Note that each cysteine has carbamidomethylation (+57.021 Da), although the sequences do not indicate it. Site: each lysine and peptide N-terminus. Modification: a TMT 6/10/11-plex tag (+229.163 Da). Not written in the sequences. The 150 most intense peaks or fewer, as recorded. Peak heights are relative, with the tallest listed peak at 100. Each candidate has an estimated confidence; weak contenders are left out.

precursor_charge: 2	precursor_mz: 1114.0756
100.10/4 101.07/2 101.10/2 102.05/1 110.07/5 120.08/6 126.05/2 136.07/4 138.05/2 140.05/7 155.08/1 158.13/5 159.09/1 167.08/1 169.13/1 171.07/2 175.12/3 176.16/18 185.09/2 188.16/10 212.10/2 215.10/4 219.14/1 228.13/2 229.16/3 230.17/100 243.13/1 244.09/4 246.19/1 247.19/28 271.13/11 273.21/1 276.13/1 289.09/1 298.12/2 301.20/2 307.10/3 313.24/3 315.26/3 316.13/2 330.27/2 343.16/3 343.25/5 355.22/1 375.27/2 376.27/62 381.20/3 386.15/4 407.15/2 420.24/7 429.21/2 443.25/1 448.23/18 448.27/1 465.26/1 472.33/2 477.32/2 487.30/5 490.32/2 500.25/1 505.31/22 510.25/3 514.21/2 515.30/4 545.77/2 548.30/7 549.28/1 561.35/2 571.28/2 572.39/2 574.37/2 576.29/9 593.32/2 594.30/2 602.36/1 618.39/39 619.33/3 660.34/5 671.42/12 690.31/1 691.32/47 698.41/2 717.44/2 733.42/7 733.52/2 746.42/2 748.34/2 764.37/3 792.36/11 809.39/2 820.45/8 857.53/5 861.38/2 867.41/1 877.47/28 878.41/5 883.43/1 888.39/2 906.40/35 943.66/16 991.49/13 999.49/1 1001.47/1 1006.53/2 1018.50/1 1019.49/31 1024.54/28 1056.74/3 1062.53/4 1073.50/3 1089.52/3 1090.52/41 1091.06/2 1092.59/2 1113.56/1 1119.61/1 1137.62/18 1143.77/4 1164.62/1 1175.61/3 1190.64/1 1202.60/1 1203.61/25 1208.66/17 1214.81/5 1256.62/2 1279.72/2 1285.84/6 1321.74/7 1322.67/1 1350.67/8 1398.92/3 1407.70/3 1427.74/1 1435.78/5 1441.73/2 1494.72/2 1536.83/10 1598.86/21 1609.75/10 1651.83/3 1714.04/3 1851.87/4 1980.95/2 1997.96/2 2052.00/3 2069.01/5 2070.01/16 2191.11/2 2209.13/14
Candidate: W(+31.99)QDTNLALFGSDIEK
Confidence: fairly confident, 90%
Mods: dioxidation on W1; Monoisotopic mass: 2226.1574 Da; Bonds covered: 14 of 14; Protein match: Gelsolin-like domain-containing protein (NEMVEDRAFT_v1g177729, A7RGU9); Organism: Nematostella vectensis; Measured neutral mass: 2226.137 Da; Order not shown by the fragments: none
Ions assigned:
m/z 230.17: tag ion
m/z 376.27: y1
m/z 691.32: b3
m/z 1090.52: b7
m/z 618.39: y3
m/z 906.40: b5
m/z 1019.49: b6
m/z 1024.54: y7
m/z 877.47: y6
m/z 1203.61: b8
m/z 505.31: y2
m/z 448.23: b1
m/z 1137.62: y8
m/z 1208.66: y9
m/z 991.49: a6
m/z 792.36: b4
m/z 1536.83: y12
m/z 1609.75: b12
m/z 576.29: b2
m/z 1350.67: b9
m/z 820.45: y5
m/z 548.30: a2
m/z 733.42: y4
m/z 420.24: a1
m/z 1321.74: y10
m/z 120.08: Imm-F
m/z 878.41: a5
m/z 1435.78: y11
m/z 487.30: y2-H2O
m/z 1062.53: a7
m/z 244.09: int. QD
m/z 1851.87: b14
m/z 1407.70: b10
m/z 1175.61: a8
m/z 1073.50: b7-NH3
m/z 764.37: a4
m/z 1494.72: b11
m/z 101.07: Imm-Q
m/z 888.39: b5-H2O
m/z 1006.53: y7-H2O
m/z 407.15: int. FGSD
m/z 228.13: int. NL
m/z 243.13: int. IE
m/z 1190.64: y9-H2O
m/z 1119.61: y8-H2O
m/z 159.09: Imm-W
m/z 102.05: Imm-E
m/z 1001.47: b6-H2O
m/z 1322.67: a9

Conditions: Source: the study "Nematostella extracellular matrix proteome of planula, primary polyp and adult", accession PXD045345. Species: Nematostella vectensis. The sample: material: decellularized mesoglea (extracellular matrix). Protease for the digest: trypsin. Spectra were acquired on Q Exactive.